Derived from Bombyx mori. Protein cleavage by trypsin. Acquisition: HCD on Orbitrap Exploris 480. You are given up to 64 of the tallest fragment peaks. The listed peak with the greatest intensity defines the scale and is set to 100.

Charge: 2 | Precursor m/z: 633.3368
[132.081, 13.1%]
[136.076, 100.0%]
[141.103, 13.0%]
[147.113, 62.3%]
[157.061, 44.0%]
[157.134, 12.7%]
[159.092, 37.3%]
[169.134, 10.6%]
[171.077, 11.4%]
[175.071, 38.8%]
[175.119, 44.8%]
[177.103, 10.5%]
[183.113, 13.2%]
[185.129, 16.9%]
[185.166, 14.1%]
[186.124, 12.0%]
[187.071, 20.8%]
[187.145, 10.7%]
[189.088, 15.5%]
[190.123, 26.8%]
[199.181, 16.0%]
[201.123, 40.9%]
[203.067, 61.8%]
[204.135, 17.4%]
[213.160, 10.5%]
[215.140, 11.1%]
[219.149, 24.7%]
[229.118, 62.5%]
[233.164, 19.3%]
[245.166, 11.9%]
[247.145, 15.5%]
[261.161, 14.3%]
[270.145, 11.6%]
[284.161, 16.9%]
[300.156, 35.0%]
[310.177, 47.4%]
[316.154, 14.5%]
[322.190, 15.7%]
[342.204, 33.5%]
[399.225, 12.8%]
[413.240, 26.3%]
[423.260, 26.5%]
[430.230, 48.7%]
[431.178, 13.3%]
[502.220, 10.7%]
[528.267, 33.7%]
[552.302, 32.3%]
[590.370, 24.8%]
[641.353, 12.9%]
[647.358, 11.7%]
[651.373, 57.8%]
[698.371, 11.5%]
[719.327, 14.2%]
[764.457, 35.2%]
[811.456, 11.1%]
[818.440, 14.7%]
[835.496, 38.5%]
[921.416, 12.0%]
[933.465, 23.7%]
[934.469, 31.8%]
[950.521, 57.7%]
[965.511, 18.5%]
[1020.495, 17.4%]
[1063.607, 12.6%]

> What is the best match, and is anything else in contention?
SDLDAIVEIYK - 0.99

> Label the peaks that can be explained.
{"136.076": "imm. Y", "147.113": "y(1)+", "203.067": "b(2)+", "651.373": "y(5)+", "950.521": "y(8)+", "310.177": "y(2)+", "175.071": "a(2)+", "835.496": "y(7)+", "764.457": "y(6)+", "300.156": "internal LDA", "342.204": "internal IVE", "552.302": "y(4)+", "423.260": "y(3)+", "413.240": "internal LDAI", "316.154": "b(3)+", "431.178": "b(4)+", "399.225": "internal DAIV", "1063.607": "y(9)+", "502.220": "b(5)+"}